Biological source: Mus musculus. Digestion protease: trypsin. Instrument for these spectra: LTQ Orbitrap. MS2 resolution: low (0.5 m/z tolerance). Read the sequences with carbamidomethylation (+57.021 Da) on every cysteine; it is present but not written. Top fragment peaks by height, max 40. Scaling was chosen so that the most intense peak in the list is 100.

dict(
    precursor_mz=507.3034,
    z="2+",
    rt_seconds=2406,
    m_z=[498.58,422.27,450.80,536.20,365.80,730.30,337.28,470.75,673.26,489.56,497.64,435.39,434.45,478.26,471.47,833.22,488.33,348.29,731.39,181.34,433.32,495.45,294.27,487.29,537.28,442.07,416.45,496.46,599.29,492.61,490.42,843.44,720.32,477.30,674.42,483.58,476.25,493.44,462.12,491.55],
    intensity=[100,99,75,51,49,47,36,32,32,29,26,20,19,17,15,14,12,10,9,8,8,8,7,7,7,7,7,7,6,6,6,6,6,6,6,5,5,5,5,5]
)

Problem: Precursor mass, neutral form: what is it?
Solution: The calculation (m/z − 1.00728) × 2 returns 1012.592 Da.

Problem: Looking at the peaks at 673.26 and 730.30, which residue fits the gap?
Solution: Subtraction gives 57.04, which matches the residue mass of glycine (G) (57.02).

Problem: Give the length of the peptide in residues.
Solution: The peptide has 9 residues.

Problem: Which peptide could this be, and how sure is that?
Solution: LGLGHNQIR(+6.02)
Confidence in the match: 99%

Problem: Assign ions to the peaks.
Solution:
| m/z | ion |
|---|---|
| 498.58 | precursor-H2O++ |
| 422.27 | y3+ |
| 450.80 | y8++ |
| 536.20 | y4+ |
| 365.80 | y6++ |
| 730.30 | y6+ |
| 337.28 | y5++ |
| 673.26 | y5+ |
| 478.26 | b5+ |
| 833.22 | b8+ |
| 731.39 | y6+ isotope |
| 181.34 | y1+ |
| 294.27 | y2+ |
| 537.28 | y4+ isotope |
| 843.44 | y7+ |
| 720.32 | b7+ |
| 674.42 | y5+ isotope |

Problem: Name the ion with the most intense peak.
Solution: The peak at m/z 498.58 is precursor-H2O++: the whole peptide after loss of water.

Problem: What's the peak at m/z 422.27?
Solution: m/z 422.27 represents y3+, namely the last 3 residues (QIR), charge 1+.

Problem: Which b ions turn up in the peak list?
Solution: b5, b7 and b8.